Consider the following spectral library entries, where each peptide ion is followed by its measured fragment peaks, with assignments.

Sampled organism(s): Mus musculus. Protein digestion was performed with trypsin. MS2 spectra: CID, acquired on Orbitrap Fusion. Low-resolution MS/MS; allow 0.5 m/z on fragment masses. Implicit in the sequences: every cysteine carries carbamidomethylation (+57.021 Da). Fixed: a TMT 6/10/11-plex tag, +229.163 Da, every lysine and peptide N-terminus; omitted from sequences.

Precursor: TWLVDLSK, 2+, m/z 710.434
376.46 38 "y1"
461.40 15
463.42 16 "y2"
489.53 19
507.11 15
517.41 17 "b2"
558.26 33
559.18 53
576.40 75 "y3"
577.48 21 "y3 isotope"
608.32 15
621.46 18
630.40 28 "b3"
631.67 21
678.48 24
679.28 14
688.35 18
689.15 17
690.29 15
691.43 40 "y4"
692.39 43
693.18 13
693.93 26
695.48 13
698.70 37
701.47 100 "p-H2O 2+"
729.22 29
730.78 13
790.44 35 "y5"
844.41 65 "b5"
845.58 26 "b5 isotope"
899.31 13
903.64 15 "y6"
1012.53 18
1013.45 13
1089.55 22 "y7"
1115.49 22
1116.52 16
1262.50 18
1263.52 13
Estimated confidence: confident, 99%